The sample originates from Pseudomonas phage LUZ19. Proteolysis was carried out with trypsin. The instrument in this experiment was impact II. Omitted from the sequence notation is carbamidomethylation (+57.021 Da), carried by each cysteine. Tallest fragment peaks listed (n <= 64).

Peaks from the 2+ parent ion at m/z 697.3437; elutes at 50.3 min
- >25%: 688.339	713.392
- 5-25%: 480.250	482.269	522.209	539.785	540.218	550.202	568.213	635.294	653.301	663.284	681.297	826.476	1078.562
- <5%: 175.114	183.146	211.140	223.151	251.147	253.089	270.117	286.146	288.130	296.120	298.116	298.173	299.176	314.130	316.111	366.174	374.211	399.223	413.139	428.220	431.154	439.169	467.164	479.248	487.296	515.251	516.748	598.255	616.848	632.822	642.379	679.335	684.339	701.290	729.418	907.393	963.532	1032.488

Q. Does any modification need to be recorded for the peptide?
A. Negative.

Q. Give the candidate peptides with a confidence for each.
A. EWDHIPEIAQR
Assignment confidence: confident

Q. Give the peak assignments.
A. y3 at 374.211, y4 at 487.296, y6 at 713.392, y7 at 826.476, y8 at 963.532, y8 2+ at 482.269, y9 at 1078.562, y9 2+ at 539.785, y10 2+ at 632.822, b3 at 431.154, b4 at 568.213, b5 at 681.297, b7 at 907.393, y2-NH3 at 286.146, b2-H2O at 298.116, b3-H2O at 413.139, b4-H2O at 550.202, b5-H2O at 663.284, a2 at 288.130, a4 at 540.218, a5 at 653.301, parent-H2O 2+ at 688.339, internal DHI at 366.174, internal WDH at 439.169